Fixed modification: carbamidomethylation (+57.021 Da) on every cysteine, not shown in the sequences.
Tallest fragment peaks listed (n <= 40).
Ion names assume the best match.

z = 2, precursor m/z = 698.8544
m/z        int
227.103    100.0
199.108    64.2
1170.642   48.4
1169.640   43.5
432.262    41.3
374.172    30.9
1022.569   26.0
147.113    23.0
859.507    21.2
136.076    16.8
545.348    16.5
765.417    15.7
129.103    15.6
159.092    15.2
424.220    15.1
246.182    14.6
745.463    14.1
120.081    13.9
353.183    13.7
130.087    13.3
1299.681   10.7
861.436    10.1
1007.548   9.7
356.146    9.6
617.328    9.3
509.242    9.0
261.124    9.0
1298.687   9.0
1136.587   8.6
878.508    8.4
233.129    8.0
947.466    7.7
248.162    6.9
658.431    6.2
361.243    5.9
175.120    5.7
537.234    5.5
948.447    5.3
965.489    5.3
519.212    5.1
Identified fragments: 147.113 -> y1 | 246.182 -> y2 | 432.262 -> y3 | 545.348 -> y4 | 658.431 -> y5 | 745.463 -> y6 | 859.507 -> y7 | 1022.569 -> y8 | 1169.640 -> y9 | 1298.687 -> y10 | 227.103 -> b2 | 374.172 -> b3 | 537.234 -> b4 | 129.103 -> y1-H2O | 130.087 -> y1-NH3 | 199.108 -> a2 | 509.242 -> a4 | 120.081 -> imm. F | 136.076 -> imm. Y | 159.092 -> imm. W | 1170.642 -> y9 isotope | 1299.681 -> y10 isotope
Call: PEFYNSLIWVK isolated at M+1, 0.90
PTMs: none
Chemical formula: C69H98N14O17
Matched intensity: 78%
Bonds covered: 10 of 10
Observed mass: 1395.694 Da (M+1 peak)
Stretches of unproven order: none

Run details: The sample was sourced from Homo sapiens. Dissociation method: HCD.